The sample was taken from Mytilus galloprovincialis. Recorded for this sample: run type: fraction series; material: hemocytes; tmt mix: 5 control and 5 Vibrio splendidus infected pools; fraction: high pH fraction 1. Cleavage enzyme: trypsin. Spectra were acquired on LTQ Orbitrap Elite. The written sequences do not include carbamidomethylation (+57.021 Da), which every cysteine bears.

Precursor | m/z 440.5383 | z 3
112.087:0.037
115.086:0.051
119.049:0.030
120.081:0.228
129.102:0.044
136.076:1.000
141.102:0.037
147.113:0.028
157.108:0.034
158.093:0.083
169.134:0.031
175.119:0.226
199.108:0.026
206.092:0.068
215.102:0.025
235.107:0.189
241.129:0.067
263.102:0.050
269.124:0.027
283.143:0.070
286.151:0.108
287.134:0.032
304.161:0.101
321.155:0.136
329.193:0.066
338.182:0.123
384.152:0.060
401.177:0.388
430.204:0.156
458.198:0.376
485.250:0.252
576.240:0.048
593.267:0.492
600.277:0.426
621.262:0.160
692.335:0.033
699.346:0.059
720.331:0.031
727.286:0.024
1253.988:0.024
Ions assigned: 175.12 y1; 338.18 y2; 485.25 y3; 600.28 y4; 699.35 y5; 286.15 b2; 401.18 b3; 458.20 b4; 621.26 b5; 720.33 b6; 157.11 y1-H2O; 158.09 y1-NH3; 321.16 y2-NH3; 269.12 b2-NH3; 384.15 b3-NH3; 430.20 a4; 593.27 a5; 692.34 a6; 215.10 int. VD; 235.11 int. DF-CO; 263.10 int. DF; 112.09 immonium R-NH3; 120.08 immonium F; 136.08 immonium Y
Suggested sequence: REDGYVDFYR
How sure: 0.99
Mods: none
Share of listed intensity explained: 86%
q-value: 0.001
Protein's organism: Mytilus galloprovincialis
Stretches of unproven order: R1-E2